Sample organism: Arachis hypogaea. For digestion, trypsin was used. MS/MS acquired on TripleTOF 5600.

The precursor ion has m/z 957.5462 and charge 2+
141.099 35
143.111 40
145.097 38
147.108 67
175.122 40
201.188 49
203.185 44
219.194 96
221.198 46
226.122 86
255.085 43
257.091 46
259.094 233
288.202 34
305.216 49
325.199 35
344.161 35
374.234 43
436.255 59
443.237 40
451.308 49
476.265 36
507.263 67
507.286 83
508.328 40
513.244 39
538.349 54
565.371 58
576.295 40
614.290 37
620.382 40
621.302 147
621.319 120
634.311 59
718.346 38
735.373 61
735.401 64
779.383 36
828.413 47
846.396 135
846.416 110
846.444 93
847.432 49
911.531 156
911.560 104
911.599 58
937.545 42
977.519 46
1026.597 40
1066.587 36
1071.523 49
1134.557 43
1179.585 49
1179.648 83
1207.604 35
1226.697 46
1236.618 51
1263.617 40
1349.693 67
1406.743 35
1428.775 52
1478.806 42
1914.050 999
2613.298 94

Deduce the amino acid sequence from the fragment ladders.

With a charge of 2+, the precursor at m/z 957.5462 amounts to 1913.078 Da as a neutral molecule.

y series, read from the C-terminus, starting from water plus a proton (19.018):
y? 565.371: +546.353 = tentatively K(+304.21) + N, order unknown
y? 937.545: +372.174 = possibly W + W
y? 1066.587: +129.042 = E
y? 1478.806: +412.219 = a stretch that the mass alone does not identify
Going from the last y ion to the whole peptide (MH+): 435.28 = M with the terminal +304.21

With a proton (1.007) as the starting point, the b ladder from the N-terminus reads:
b1 436.255: +435.248 = M with the terminal +304.21
b2 507.286: +71.031 = A
b3 620.382: +113.096 = L/I
b4 735.401: +115.019 = D
b6 977.519: +242.118 = tentatively E + L/I, or N + Q, order unknown
b8 1179.585: +202.066 = tentatively A + M, or D + S, order unknown
b9 1236.618: +57.033 = G
b10 1349.693: +113.075 = L/I
Taking water and the last b ion from MH+ leaves 546.38 = a stretch that the mass alone does not identify

Between the cleavages of b 735.401 and y 1066.587, by the precursor mass: 113.10 = L/I

Sequence with mass gaps: [iTRAQ8plex]-MALDLE[202.066]GL[546.353]. I and L are not distinguished.

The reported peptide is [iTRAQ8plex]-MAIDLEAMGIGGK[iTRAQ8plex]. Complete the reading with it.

AM accounts for the 202.066 gap (calc. 202.078).
GGK[iTRAQ8plex] accounts for the 546.353 gap (calc. 546.343).
Peptide mass: 1913.058 Da (calculated).

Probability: 0.99
Peak annotations: 565.37 is y3 | 937.55 is y7 | 1066.59 is y8 | 1179.65 is y9 | 1478.81 is y12 | 436.26 is b1 | 507.29 is b2 | 620.38 is b3 | 735.40 is b4 | 977.52 is b6 | 1179.59 is b8 | 1236.62 is b9 | 1349.69 is b10 | 1406.74 is b11 | 1914.05 is precursor